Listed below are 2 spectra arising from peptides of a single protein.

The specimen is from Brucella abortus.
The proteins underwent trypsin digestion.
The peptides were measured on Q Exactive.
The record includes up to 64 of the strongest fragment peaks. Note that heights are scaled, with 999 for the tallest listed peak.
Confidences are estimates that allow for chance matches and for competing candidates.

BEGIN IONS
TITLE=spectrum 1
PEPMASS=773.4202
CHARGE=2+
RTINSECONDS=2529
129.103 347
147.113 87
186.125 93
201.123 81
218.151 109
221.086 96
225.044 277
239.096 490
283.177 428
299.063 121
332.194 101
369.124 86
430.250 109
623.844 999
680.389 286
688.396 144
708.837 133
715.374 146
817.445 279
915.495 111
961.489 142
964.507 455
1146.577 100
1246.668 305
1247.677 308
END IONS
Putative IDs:
1. ADLPGKFEGVTVNAK, probability 0.99
Interpreted peaks: 129.103 [y1-H2O], 147.113 [y1], 186.125 [int(GK)], 201.123 [y2-NH3], 218.151 [y2], 283.177 [int(PGK)], 332.194 [y3], 623.844 [y12²⁺], 680.389 [y13²⁺], 688.396 [y7], 817.445 [y8], 964.507 [y9], 1246.668 [y12], 1247.677 [y12+i]

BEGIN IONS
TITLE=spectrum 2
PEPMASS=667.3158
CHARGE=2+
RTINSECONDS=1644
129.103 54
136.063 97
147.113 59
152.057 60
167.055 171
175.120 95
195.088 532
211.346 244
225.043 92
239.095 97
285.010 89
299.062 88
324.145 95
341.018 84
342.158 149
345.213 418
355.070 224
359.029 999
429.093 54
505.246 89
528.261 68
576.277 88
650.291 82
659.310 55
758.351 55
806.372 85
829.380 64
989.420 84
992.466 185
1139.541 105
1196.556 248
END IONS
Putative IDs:
1. HGFSVTEAC[+57.0215]PTK, probability 0.99
Interpreted peaks: 129.103 [y1-H2O], 147.113 [y1], 195.088 [b2], 324.145 [b3-H2O], 342.158 [b3], 345.213 [y3], 505.246 [y4], 528.261 [b5], 576.277 [y5], 758.351 [b7], 806.372 [y7], 829.380 [b8], 989.420 [b9], 992.466 [y9], 1139.541 [y10], 1196.556 [y11]

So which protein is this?
Sugar ABC transporter, periplasmic sugar-binding protein (BruAb1_0230, Q57FE7).

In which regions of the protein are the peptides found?
ADLPGKFEGVTVNAK (25-39), HGFSVTEACPTK (318-329).

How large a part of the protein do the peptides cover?
The protein has 439 residues and they cover 27 of them (6%).